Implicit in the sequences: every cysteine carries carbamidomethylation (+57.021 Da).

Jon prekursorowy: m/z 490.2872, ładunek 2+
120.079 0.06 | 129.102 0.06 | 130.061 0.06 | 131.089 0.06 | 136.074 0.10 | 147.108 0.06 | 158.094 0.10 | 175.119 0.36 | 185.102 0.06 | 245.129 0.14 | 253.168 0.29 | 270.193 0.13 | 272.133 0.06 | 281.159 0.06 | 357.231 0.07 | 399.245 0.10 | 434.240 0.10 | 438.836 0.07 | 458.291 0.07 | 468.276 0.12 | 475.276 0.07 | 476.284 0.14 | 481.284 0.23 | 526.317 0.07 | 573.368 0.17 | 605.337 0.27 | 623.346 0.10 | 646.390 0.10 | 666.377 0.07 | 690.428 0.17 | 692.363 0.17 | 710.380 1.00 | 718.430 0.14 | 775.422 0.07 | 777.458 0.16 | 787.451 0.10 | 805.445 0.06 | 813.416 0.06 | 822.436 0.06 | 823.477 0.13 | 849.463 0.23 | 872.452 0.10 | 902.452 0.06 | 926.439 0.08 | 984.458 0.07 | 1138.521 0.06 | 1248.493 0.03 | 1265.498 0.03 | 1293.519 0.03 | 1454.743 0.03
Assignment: LRSFTISR [0.99]
Mods: none | Theoretical neutral mass: 978.5611 Da | Intensity explained: 63% | Cleavages seen: 6 of 7 | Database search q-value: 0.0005 | Residues whose order the peaks leave open: L1-R2
Assigned peaks: 175.119 -> y1; 476.284 -> y4; 623.346 -> y5; 710.380 -> y6; 270.193 -> b2; 357.231 -> b3; 605.337 -> b5; 718.430 -> b6; 805.445 -> b7; 158.094 -> y1-NH3; 245.129 -> y2-NH3; 692.363 -> y6-H2O; 849.463 -> y7-NH3; 253.168 -> b2-NH3; 787.451 -> b7-H2O; 690.428 -> a6; 777.458 -> a7; 481.284 -> precursor-H2O++; 120.079 -> imm(F)

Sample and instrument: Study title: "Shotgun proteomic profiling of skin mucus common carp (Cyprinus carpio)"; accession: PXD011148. Organism(s): Cyprinus carpio. Recorded for this sample: material: skin mucus; treatment: Ichthyophthirius multifiliis exposure by cohabitation; time: 1 day post-exposure; group: exposed 1 day. Protein cleavage by trypsin. Instrument = TripleTOF 5600.